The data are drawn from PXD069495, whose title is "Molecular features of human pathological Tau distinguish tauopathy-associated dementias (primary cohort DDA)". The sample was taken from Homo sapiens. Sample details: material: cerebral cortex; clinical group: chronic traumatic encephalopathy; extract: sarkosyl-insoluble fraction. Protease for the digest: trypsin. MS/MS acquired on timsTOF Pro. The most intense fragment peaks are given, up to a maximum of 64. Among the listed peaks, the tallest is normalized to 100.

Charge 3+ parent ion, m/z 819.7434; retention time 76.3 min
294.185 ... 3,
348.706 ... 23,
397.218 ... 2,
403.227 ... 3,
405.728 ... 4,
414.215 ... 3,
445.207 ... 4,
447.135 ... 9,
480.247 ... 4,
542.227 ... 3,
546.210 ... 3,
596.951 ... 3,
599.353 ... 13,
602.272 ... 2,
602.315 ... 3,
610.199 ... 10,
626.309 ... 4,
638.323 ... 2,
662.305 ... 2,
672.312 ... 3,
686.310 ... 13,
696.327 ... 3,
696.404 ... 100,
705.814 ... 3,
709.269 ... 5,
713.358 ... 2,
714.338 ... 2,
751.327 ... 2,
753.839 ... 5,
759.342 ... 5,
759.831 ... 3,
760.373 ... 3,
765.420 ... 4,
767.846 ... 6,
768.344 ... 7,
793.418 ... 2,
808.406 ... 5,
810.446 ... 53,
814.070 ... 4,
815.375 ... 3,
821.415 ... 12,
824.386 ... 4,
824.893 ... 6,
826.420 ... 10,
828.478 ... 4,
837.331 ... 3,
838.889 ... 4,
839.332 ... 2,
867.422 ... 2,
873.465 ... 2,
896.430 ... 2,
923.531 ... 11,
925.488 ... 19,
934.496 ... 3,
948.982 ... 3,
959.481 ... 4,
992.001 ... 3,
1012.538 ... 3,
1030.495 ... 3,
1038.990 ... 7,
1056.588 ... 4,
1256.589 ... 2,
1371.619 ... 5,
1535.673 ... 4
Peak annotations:
403.227: y3
599.353: y5
696.404: y6
348.706: y6(2+)
810.446: y7
405.728: y7(2+)
923.531: y8
626.309: b5
826.420: b7
925.488: b8
1256.589: b11
1371.619: b12
686.310: b12(2+)
767.846: b13(2+)
824.386: b14(2+)
793.418: y7-NH3
397.218: y7-NH3(2+)
714.338: y12-H2O(2+)
808.406: b7-H2O
815.375: b14-H2O(2+)
814.070: precursor-NH3(3+)
447.135: internal SDED
768.344: b13(2+)+i
824.893: b14(2+)+i
Matches:
1) VHNQFSLVSDEDYLNPPVIDR, 99%
PTMs: none
Molecular formula: C109H165N29O36
Monoisotopic mass: 2456.1972 Da
Precursor error: +4.5 ppm
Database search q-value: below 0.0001
Protein match: Intermembrane lipid transfer protein VPS13C (VPS13C, Q709C8)
Stretches of unproven order: V1-F5, S6-L7, S9-E11, P17-V18, I19-R21